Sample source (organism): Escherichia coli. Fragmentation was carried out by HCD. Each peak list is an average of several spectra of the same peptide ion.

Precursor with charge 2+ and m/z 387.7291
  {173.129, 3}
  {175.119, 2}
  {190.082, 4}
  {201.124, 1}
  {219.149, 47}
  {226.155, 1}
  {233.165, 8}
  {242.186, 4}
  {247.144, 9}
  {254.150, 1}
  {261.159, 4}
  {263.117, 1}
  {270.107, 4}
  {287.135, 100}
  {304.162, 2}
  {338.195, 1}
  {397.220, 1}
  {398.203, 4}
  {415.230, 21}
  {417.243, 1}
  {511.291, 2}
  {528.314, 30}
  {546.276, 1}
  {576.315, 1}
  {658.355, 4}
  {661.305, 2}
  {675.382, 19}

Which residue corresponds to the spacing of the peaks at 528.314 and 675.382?
The difference is 147.068, which corresponds to phenylalanine (F), residue mass 147.068.

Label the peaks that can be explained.
y2 190.082, a2 219.149, internal-KP 226.155, internal-FI-28 233.165, internal-IK 242.186, b2 247.144, internal-FI 261.159, y3-17 270.107, y3 287.135, y6^2 338.195, y4-18 397.220, y4-17 398.203, y4 415.230, y5-17 511.291, y5 528.314, y6-17 658.355, y6 675.382

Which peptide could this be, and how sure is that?
- VFIKPGN (prob. 99%)